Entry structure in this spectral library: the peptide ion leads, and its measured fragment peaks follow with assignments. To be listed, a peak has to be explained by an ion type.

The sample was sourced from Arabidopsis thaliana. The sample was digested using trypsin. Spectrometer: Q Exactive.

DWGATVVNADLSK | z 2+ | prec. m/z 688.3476
462.265	11	y4+
513.204	7	b5-H2O+
533.295	9	y5+
647.339	26	y6+
746.410	49	y7+
845.479	26	y8+
946.525	63	y9+
1074.583	100	y11+
Conf.: 99%

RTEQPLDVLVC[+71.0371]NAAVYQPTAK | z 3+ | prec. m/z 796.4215
420.715	14	b7++
470.247	21	b8++
515.256	25	b4+
527.288	14	y5-NH3+
576.330	6	b10++
707.372	37	y6+
725.404	8	b6+
755.896	33	b13++
806.445	31	y7+
823.396	5	b7-NH3+
840.425	89	b7+
877.484	46	y8+
939.495	83	b8+
948.521	24	y9+
1024.588	20	a9+
1052.581	92	b9+
1062.567	32	y10+
1123.653	33	a10+
1151.651	100	b10+
1236.609	52	y11+
1325.701	11	b11+
1335.685	21	y12+
Conf.: 90%

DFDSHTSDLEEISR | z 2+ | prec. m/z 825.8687
504.277	7	y4+
574.226	21	b10++
584.779	16	y10-H2O++
593.788	15	y10++
602.216	11	b5+
637.305	10	y11++
685.820	7	y12-H2O++
694.819	8	y12++
703.275	11	b6+
746.407	17	y6+
768.359	12	y13++
816.861	66	parent-H2O++
861.434	10	y7+
948.461	62	y8+
1049.514	100	y9+
Conf.: 99%